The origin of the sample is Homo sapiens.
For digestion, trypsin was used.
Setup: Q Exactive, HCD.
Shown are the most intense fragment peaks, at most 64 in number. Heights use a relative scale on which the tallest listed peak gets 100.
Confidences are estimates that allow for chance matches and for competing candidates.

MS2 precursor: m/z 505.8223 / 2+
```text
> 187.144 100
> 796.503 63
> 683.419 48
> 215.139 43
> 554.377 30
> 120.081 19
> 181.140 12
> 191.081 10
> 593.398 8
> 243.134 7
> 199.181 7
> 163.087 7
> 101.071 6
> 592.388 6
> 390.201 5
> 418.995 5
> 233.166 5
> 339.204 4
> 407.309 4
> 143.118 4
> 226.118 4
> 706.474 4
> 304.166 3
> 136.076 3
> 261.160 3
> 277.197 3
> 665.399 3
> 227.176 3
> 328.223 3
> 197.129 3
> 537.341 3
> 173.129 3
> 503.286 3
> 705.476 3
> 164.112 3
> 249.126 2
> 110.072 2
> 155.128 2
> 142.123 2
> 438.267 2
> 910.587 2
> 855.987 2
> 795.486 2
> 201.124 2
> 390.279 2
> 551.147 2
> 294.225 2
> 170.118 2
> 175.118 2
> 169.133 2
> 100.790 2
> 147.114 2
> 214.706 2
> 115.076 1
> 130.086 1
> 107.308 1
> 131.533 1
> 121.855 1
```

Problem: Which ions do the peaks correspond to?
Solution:
y1: 181.14
y2: 294.23
y3: 407.31
y4: 554.38
y5: 683.42
y6: 796.50
b2: 215.14
b3: 328.22
y1-NH3: 164.11
y2-NH3: 277.20
y3-NH3: 390.28
b2-H2O: 197.13
a2: 187.14
internal LI-CO: 199.18
internal LI: 227.18
internal FL-CO: 233.17
internal IE: 243.13
internal FL: 261.16
internal IEF: 390.20
internal LIEF: 503.29
imm(F): 120.08

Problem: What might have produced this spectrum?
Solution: {"TLIEFLLR(+6.02)": "99%"}

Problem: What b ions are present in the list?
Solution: b2 and b3.

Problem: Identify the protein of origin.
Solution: Cytosol aminopeptidase (LAP3, P28838), residues 506 to 513.